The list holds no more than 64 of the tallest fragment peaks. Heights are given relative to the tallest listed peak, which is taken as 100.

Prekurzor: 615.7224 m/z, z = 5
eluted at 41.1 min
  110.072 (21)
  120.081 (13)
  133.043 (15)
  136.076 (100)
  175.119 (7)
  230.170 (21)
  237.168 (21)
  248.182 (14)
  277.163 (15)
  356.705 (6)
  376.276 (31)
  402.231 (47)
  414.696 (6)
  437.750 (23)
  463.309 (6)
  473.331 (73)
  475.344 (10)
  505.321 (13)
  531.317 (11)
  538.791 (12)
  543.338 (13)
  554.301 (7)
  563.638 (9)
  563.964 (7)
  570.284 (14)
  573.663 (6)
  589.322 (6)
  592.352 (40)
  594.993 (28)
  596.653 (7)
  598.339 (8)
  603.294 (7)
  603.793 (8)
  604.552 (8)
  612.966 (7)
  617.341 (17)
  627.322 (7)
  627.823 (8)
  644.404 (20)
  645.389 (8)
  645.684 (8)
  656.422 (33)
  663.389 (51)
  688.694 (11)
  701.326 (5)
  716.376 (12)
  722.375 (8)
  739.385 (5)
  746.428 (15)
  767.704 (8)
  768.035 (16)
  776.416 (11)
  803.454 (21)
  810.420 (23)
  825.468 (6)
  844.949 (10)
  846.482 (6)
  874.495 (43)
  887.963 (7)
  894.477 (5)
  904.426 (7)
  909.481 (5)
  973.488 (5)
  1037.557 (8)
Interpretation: [+229.1629]-VFTFTHNPHQLHVFETC[+57.0215]YNPK[+229.1629] (0.99)
Calculated mass: 3073.5638 Da; Explained intensity: 39%; Bond coverage: 10 of 20; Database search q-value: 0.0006; Order taken from the database: V1-T5, H6-N7, P8-L11, C17-N19
Peak assignments: {"110.072": "immonium H", "120.081": "immonium F", "133.043": "immonium C(cam)", "136.076": "immonium Y", "230.170": "cleaved tag", "237.168": "y2++", "376.276": "y1", "473.331": "y2", "538.791": "b7++", "563.638": "b12+++", "596.653": "b13+++", "645.684": "b14+++", "688.694": "b15+++", "722.375": "b16+++", "776.416": "b11++", "810.420": "y11-NH3++", "825.468": "b5", "844.949": "b12++", "894.477": "b13++"}

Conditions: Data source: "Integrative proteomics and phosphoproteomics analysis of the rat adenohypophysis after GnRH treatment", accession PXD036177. In terms of species, the sample is from Rattus norvegicus. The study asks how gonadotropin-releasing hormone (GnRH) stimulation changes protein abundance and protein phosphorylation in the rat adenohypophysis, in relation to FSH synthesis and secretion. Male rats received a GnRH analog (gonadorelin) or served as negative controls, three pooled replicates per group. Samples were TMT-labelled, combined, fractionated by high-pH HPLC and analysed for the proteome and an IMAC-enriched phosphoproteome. Cleaved with trypsin. Note that the data were acquired on Q Exactive HF with HCD fragmentation.